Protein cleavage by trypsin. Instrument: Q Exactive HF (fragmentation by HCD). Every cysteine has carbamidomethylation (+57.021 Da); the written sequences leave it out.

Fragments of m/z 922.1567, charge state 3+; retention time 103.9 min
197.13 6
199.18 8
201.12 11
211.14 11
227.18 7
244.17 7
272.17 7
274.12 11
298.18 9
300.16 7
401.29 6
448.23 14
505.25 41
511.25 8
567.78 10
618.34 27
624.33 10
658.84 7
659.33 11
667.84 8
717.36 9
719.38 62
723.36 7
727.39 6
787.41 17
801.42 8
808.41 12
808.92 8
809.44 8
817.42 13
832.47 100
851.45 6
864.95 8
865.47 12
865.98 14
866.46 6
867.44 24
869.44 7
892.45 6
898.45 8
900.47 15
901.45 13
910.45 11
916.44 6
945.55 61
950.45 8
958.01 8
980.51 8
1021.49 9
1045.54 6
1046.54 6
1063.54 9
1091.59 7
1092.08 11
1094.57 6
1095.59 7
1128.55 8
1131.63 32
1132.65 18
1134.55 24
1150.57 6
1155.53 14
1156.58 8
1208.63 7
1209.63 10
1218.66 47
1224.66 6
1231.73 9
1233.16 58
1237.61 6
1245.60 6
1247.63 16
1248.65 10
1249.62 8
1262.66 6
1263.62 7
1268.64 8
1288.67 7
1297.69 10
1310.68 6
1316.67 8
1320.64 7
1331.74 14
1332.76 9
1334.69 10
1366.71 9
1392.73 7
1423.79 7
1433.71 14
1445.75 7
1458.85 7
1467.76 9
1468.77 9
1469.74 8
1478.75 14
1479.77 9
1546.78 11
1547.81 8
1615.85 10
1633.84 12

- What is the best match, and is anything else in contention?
  AVEPGEGPRPGSDALLSWILTLGSWR
Confidence: 99%
Alternative assignments: nothing close

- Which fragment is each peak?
  internal-LL-CO (199.18), internal-LS (201.12), internal-LL (227.18), internal-SW (274.12), b3+ (300.16), y3+ (448.23), y4+ (505.25), b12++ (567.78), y5+ (618.34), b15++ (717.36), y6+ (719.38), b17-H2O++ (808.41), b17++ (817.42), y7+ (832.47), b18-H2O++ (901.45), b18++ (910.45), y8+ (945.55), y20++ (1091.59), y9+ (1131.63), b12+ (1134.55), y10+ (1218.66), y23++ (1233.16), y24-H2O++ (1288.67), y24++ (1297.69), b14+ (1320.64), y11+ (1331.74), b15+ (1433.71), b16+ (1546.78), b17+ (1633.84)

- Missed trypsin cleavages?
  No, none.

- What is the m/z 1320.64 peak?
  m/z 1320.64 corresponds to b14+, i.e. the first 14 residues (AVEPGEGPRPGSDA), charge 1+.